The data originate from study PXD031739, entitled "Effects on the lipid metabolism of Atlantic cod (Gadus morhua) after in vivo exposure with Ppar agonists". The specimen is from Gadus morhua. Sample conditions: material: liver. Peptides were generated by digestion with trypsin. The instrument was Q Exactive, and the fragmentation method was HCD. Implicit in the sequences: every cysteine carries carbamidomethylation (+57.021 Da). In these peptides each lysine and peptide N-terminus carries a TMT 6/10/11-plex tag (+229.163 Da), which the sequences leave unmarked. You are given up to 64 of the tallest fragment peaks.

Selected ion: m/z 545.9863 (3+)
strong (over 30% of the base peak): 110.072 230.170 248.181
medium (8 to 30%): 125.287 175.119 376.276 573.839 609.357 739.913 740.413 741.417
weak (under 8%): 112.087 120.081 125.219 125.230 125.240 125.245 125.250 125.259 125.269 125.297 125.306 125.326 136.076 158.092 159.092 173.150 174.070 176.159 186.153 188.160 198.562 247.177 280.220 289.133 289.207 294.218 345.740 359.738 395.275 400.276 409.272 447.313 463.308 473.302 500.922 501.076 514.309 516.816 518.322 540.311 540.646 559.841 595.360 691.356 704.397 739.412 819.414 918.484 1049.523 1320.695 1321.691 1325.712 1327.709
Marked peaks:
112.087 → Imm-R-NH3
158.092 → y1-NH3+
175.119 → y1+
230.170 → intact tag
289.133 → y2-NH3+
294.218 → b1++
359.738 → b2++
409.272 → b3++
473.302 → b4++
516.816 → b5++
540.311 → precursor-NH3+++
540.646 → precursor-NH3+++ isotope
573.839 → b6++
609.357 → b7++
691.356 → y6+
819.414 → y7+
918.484 → y8+
1049.523 → y9+
Sequences that fit:
1) KMVQSNAIMR (prob. 0.99)
Calculated mass: 1634.9366 Da
Precursor error: +0.3 ppm
Share of listed intensity explained: 31%
Protein match: glutathione transferase (LOC115553606, A0A8C5A3E1)
Protein positions: 69-78
Species: Gadus morhua
Measured neutral mass: 1634.937 Da
Order taken from the database: I8-M9